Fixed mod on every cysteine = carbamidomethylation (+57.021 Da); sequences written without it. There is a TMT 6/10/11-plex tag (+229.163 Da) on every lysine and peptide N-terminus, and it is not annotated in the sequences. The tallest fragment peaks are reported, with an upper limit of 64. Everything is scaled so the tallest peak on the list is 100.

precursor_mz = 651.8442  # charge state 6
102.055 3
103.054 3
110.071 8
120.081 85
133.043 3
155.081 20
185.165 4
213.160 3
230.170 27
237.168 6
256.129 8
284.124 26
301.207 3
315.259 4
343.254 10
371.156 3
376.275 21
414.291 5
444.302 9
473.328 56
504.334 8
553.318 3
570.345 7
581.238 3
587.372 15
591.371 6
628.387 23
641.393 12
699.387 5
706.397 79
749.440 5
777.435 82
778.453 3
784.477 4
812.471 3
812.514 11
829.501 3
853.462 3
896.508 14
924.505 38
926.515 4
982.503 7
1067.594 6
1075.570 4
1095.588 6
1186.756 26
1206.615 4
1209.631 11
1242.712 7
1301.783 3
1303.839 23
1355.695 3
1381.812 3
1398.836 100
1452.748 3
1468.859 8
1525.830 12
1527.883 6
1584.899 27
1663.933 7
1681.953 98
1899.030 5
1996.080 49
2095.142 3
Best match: AIVDALPPPCESACTVPTDVDKWFHHQK
Reliability: high, 90%
Chemical formula: C167[13C]12H276N41[15N]3O49S2 | Explained intensity: 26% | Backbone bonds with an ion: 12 of 27 | Protein's organism: Homo sapiens | Measured neutral mass: 3905.022 Da
Peak annotations:
102.055: immonium E
110.071: immonium H
120.081: immonium F
133.043: immonium C(cam)
230.170: intact tag
301.207: b1
376.275: y1
414.291: b2
504.334: y2
581.238: internal PPPCE
628.387: b4
641.393: y3
778.453: y4
812.514: b6
1468.859: y7
1899.030: y11
1996.080: y12
2095.142: y13

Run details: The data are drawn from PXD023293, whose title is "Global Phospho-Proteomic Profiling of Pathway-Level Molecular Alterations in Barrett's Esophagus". The biological material was derived from Homo sapiens. Recorded for this sample: material: esophageal biopsy; multiplexed: Barrett's esophagus, paired adjacent normal and non-Barrett's control biopsies. The peptides come from proteins digested with trypsin. The data come from Q Exactive HF-X. Peaks come from MaxQuant's processed lists, in which most multiply charged fragments are given as 1+.